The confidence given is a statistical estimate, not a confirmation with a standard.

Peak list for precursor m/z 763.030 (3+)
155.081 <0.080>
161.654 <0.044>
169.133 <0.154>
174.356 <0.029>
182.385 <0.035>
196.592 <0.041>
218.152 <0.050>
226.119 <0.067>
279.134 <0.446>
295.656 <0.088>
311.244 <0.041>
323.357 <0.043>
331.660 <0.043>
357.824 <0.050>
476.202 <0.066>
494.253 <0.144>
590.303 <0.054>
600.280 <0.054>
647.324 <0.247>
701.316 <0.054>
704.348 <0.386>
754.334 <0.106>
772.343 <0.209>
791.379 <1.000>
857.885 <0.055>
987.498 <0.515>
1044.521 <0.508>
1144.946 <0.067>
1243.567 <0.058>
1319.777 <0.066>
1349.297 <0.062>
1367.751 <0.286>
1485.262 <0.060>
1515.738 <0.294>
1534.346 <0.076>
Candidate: TGSETPQAPMSGVGPVSGGPGGFGR
Estimated confidence: 0.90
Other possibilities: -
Molecular formula: C96H151N29O34S
Monoisotopic mass: 2286.0699 Da
Matched intensity: 69%
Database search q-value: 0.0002
From protein: Paraspeckle component 1 (Pspc1, Q8R326)
Precursor neutral mass: 2286.068 Da
Order taken from the database: T1-T5, P6-Q7, P9-V13, P15-V16, P20-R25
Assignments: 155.081 int. GP, 226.119 int. PQ, 295.656 y6++, 476.202 b5, 494.253 y11++, 590.303 y6, 647.324 y7, 701.316 b7, 704.348 y8, 754.334 b8-H2O, 772.343 b8, 791.379 y9, 987.498 y11, 1044.521 y12, 1243.567 b13, 1515.738 y17

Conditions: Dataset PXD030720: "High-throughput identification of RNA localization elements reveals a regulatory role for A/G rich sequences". The material is from Mus musculus. The sample: material: RNA pull-down eluate from differentiated neuronal cell lysate; extract: desthiobiotinylated RNA affinity purification. The digest was prepared with trypsin. MS instrument: Q Exactive HF. Processing: isotope clusters collapsed and converted to charge 1; other peaks left as measured.